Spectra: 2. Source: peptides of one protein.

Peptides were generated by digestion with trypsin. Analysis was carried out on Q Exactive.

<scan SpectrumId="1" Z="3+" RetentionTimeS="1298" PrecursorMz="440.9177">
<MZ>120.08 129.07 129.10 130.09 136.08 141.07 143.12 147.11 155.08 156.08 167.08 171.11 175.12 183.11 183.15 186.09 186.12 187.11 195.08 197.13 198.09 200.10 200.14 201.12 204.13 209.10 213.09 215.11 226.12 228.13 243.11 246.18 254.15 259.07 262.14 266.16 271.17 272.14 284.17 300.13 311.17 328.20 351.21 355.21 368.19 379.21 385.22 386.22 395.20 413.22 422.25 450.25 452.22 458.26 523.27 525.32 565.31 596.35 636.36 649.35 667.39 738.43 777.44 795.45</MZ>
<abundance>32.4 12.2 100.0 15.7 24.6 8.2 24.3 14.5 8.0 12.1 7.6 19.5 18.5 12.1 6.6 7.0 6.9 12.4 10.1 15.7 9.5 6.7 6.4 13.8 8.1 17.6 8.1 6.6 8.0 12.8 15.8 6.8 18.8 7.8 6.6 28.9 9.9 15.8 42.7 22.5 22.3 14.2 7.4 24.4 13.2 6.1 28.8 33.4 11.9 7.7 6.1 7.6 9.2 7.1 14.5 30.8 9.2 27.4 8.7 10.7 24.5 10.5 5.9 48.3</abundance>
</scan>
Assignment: IGGAGGIGAAAGLAHK, probability 0.99
Peak assignments:
y1-H2O: 129.10
y9: 795.45
y2: 284.17
y5: 525.32
y2-H2O: 266.16
a6: 385.22
y6: 596.35
y7: 667.39
y3: 355.21
a2: 143.12
b2: 171.11
internal GGAG: 243.11
y1-NH3: 130.09
y1: 147.11
b3: 228.13
b6-H2O: 395.20
y8: 738.43
b8-H2O: 565.31
b6: 413.22
internal GGA: 186.09
internal GAA: 200.10
a3: 200.14
internal GLAH: 379.21

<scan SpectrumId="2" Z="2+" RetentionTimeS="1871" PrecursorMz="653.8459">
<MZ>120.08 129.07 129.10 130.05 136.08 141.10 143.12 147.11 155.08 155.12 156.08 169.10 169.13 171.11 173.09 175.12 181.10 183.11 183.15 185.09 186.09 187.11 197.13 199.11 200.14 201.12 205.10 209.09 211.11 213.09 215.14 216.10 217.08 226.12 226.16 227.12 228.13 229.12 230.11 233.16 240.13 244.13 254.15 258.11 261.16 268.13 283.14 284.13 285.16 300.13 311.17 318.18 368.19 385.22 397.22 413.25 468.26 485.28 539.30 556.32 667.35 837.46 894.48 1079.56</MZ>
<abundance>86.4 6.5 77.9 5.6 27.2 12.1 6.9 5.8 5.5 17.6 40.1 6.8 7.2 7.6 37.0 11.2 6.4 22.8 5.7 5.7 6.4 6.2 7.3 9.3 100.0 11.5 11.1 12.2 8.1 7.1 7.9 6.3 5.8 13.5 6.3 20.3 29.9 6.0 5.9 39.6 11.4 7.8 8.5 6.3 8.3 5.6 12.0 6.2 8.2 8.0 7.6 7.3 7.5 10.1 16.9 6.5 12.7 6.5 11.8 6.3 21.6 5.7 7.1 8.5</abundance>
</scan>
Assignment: NIGGAGGIGAAAGLAH, probability 0.99
Peak assignments:
a2: 200.14
y1: 156.08
b2: 228.13
y8: 667.35
y2: 227.12
y4: 397.22
y5: 468.26
y6: 539.30
y14: 1079.56
b3: 285.16
b2-NH3: 211.11
y11: 894.48
internal GGA: 186.09
y10: 837.46
b3-NH3: 268.13

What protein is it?
Allergen (AA0117_g257, A0A177DTM5, Alternaria alternata).

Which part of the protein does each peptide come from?
NIGGAGGIGAAAGLAH (203-218), IGGAGGIGAAAGLAHK (204-219).

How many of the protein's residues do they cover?
17 of 398 residues, which is 4%.